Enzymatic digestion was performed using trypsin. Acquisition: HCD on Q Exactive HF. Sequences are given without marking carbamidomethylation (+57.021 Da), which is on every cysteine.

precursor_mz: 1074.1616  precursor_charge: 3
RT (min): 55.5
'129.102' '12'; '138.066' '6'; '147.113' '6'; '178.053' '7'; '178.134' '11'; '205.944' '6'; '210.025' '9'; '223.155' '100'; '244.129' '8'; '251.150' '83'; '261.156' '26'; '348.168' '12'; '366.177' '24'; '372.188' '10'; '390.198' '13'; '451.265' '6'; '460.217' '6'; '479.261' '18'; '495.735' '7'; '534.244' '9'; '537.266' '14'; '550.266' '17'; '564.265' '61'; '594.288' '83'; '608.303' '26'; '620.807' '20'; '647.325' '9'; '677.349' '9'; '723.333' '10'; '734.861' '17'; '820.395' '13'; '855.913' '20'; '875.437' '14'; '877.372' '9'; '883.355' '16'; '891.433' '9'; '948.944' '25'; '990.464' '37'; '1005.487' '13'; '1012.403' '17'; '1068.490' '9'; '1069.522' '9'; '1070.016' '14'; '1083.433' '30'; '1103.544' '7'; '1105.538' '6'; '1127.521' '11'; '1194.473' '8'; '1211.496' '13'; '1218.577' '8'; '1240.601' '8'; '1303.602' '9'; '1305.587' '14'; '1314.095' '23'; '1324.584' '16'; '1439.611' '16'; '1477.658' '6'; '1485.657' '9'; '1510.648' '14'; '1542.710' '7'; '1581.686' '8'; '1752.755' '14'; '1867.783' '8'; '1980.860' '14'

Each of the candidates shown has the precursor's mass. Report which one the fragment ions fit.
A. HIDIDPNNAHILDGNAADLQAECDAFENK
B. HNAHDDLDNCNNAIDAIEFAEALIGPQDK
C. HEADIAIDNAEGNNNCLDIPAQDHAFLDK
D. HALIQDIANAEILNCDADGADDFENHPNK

Candidate A: HIDIDPNNAHILDGNAADLQAECDAFENK.

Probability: 99%
Fragment annotation:
* 223.155 = a2
* 594.288 = b5
* 251.150 = b2
* 564.265 = b10++
* 990.464 = b9
* 1083.433 = y9
* 261.156 = y2
* 608.303 = y5
* 948.944 = b18++
* 366.177 = b3
* 1314.095 = y24++
* 620.807 = b11++
* 855.913 = b16++
* 479.261 = b4
* 734.861 = b13++
* 1012.403 = y8
* 883.355 = y7
* 1324.584 = y11
* 1439.611 = y12
* 537.266 = y4
* 1305.587 = y24-NH3++
* 1752.755 = y16
* 1510.648 = y13
* 1070.016 = b20++ 13C
* 1980.860 = y18
* 820.395 = b15++
* 1211.496 = y10
* 1005.487 = b19++
* 390.198 = y3
* 129.102 = y1-H2O
* 348.168 = b3-H2O
* 1127.521 = b10
* 723.333 = y6
* 372.188 = y3-H2O
* 1485.657 = y27++
* 534.244 = internal PNNAH
* 1069.522 = b20++
* 891.433 = b17++
* 1068.490 = parent-NH3+++
* 647.325 = internal PNNAHI
* 677.349 = b12++
* 1240.601 = b11
* 1194.473 = y10-NH3
* 1867.783 = y17
* 244.129 = y2-NH3
* 1581.686 = y14
* 495.735 = b9++
* 147.113 = y1
* 460.217 = b8++
* 451.265 = a4